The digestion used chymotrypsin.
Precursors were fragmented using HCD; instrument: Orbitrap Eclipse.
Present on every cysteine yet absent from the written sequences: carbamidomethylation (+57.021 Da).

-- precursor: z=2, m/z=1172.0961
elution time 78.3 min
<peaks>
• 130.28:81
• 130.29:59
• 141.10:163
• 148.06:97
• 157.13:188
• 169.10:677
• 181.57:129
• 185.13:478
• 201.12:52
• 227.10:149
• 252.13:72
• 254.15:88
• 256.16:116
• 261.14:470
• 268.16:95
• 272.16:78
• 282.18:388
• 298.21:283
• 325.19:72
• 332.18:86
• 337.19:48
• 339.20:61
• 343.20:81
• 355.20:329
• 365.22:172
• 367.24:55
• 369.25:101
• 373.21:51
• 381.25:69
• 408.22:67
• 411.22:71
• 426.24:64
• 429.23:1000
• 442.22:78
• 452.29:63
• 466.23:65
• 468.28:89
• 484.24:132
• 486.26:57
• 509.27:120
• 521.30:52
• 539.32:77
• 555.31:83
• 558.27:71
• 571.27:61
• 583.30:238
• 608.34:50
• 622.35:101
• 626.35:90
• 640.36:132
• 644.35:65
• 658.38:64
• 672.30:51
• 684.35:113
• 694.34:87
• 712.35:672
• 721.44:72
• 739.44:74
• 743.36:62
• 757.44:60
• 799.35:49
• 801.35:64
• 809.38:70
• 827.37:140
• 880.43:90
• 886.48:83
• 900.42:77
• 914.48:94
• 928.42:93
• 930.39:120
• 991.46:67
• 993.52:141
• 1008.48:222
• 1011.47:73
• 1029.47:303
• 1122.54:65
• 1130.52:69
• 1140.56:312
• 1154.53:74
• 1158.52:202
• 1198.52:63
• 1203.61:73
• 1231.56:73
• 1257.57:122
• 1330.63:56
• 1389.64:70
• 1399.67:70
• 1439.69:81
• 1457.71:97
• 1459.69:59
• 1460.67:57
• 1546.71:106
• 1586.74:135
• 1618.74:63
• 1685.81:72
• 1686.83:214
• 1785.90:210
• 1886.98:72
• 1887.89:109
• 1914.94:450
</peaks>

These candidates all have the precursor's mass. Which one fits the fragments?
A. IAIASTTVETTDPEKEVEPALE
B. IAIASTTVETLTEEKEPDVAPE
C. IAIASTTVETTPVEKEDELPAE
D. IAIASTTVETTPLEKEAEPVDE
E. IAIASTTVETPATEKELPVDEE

A, which is IAIASTTVETTDPEKEVEPALE. Compare the matched b and y ions: 21 for A, 11 for B, 15 for C, 11 for D and 11 for E.

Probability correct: 0.99
Annotation: 148.06 (y1) | 157.13 (a2) | 185.13 (b2) | 254.15 (int(IAS-H2O)) | 256.16 (int(AIA)) | 261.14 (y2) | 272.16 (int(IAS)) | 282.18 (int(PAL)) | 298.21 (b3) | 332.18 (y3) | 337.19 (int(PEK-H2O)) | 343.20 (int(AIAS)) | 355.20 (int(PEK)) | 369.25 (b4) | 373.21 (int(IAST)) | 411.22 (y4-H2O) | 429.23 (y4) | 484.24 (int(PEKE)) | 539.32 (b6-H2O) | 558.27 (y5) | 583.30 (int(PEKEV)) | 640.36 (b7-H2O) | 658.38 (b7) | 712.35 (int(PEKEVE)) | 739.44 (b8-H2O) | 757.44 (b8) | 886.48 (b9) | 914.48 (y8) | 1140.56 (y10) | 1203.61 (b12) | 1439.69 (y13-H2O) | 1457.71 (y13) | 1586.74 (y14) | 1685.81 (y15) | 1686.83 (b16) | 1785.90 (b17) | 1887.89 (y17) | 1914.94 (b18)